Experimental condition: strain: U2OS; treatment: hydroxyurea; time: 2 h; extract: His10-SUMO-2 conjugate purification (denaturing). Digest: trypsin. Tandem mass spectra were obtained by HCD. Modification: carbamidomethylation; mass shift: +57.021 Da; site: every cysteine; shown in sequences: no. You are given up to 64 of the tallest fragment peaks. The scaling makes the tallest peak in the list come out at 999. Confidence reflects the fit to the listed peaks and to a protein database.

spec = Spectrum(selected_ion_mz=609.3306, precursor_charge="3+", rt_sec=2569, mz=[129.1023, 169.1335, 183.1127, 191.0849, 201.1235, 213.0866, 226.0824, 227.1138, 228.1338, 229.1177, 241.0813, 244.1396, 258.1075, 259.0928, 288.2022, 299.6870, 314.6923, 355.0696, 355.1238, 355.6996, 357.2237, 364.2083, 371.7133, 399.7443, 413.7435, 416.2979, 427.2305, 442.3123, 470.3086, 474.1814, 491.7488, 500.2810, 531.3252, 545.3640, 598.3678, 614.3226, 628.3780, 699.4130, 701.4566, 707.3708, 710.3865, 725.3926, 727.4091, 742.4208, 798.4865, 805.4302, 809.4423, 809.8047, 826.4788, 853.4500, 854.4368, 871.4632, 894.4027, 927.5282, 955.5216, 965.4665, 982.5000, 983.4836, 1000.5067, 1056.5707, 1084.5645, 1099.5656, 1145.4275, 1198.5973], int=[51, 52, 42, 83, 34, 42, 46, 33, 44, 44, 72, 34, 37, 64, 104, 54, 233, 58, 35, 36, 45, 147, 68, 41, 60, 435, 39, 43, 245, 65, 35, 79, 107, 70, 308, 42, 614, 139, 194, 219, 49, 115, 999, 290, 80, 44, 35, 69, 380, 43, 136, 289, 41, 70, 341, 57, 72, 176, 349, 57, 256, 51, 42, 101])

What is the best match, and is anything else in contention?
SRIIQEVEENPDLRK - confident, 99%

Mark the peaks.
mz,ion
416.2979,y3
531.3252,y4
628.3780,y5
314.6923,y5 2+
742.4208,y6
371.7133,y6 2+
871.4632,y7
1000.5067,y8
1099.5656,y9
244.1396,b2
357.2237,b3
470.3086,b4
598.3678,b5
299.6870,b5 2+
727.4091,b6
364.2083,b6 2+
826.4788,b7
413.7435,b7 2+
955.5216,b8
1084.5645,b9
1198.5973,b10
129.1023,y1-H2O
725.3926,y6-NH3
853.4500,y7-H2O
854.4368,y7-NH3
427.2305,y7-H2O 2+
982.5000,y8-H2O
983.4836,y8-NH3
491.7488,y8-H2O 2+
227.1138,b2-NH3
710.3865,b6-NH3
355.6996,b6-NH3 2+
442.3123,a4
699.4130,a6
798.4865,a7
927.5282,a8
1056.5707,a9
201.1235,EV-CO internal
213.0866,PD internal
229.1177,EV internal
241.0813,EE-H2O internal
258.1075,QE internal
259.0928,EE internal

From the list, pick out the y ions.
y3, y4, y5, y6, y7, y8 and y9.

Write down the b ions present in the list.
b2, b3, b4, b5, b6, b7, b8, b9 and b10.

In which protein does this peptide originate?
Major centromere autoantigen B (CENPB, P07199), residues 14 to 28.